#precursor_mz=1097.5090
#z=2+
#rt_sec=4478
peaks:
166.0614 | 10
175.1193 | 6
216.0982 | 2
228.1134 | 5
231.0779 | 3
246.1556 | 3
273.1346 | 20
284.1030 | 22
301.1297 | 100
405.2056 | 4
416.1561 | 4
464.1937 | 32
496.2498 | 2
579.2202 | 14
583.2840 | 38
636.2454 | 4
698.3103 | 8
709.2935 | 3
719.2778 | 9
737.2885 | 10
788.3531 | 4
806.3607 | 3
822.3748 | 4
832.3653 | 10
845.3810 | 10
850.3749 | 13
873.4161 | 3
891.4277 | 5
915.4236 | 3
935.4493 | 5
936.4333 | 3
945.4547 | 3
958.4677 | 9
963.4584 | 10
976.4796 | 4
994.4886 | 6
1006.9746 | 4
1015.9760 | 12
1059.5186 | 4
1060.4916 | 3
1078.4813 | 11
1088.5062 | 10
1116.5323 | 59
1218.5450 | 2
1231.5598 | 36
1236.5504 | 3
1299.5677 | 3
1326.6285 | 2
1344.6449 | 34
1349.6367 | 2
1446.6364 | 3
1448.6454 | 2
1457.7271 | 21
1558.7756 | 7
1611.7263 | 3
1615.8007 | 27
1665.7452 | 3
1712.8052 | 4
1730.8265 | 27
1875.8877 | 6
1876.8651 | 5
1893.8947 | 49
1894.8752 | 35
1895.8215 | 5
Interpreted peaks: 175.1193 y_1 +R, 246.1556 y_2 +A, 496.2498 y_4 +SY, 583.2840 y_5 +S, 698.3103 y_6 +D, 845.3810 y_7 +F, 958.4677 y_8 +L, 1059.5186 y_9 +T, 1116.5323 y_10 +G, 1231.5598 y_11 +D, 1344.6449 y_12 +L, 1457.7271 y_13 +L, 1558.7756 y_14 +T, 1615.8007 y_15 +G, 1730.8265 y_16 +N(+0.98), 1893.8947 y_17 +Y, 1015.9760 y_18(2+) +H, 301.1297 b_2 +YH, 464.1937 b_3 +Y, 579.2202 b_4 +N(+0.98), 636.2454 b_5 +G, 737.2885 b_6 +T, 850.3749 b_7 +L, 963.4584 b_8 +L, 1078.4813 b_9 +D, 1236.5504 b_11 +GT, 1349.6367 b_12 +L, 1611.7263 b_14 +FD, 1326.6285 y_12-18, 1712.8052 y_16-18, 1875.8877 y_17-18, 1876.8651 y_17-17, 1006.9746 y_18-18(2+), 719.2778 b_6-18, 832.3653 b_7-18, 945.4547 b_8-18, 1218.5450 b_11-18, 273.1346 a_2, 709.2935 a_6, 822.3748 a_7, 1088.5062 p-18(2+), 416.1561 internal HYN(+0.98)
Top candidate: YHYN(+0.98)GTLLDGTLFDSSYAR
Match confidence: 0.99
Calculated mass: 2193.0015 Da
Bonds covered: 17 of 18
Protein match: peptidylprolyl isomerase (Fkbp9, G3HMQ0)
Residues: 283-301
Species: Cricetulus griseus
Precursor neutral mass: 2193.003 Da

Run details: Sample species: Cricetulus griseus. The proteins had been digested by trypsin. Acquired on Q Exactive HF-X.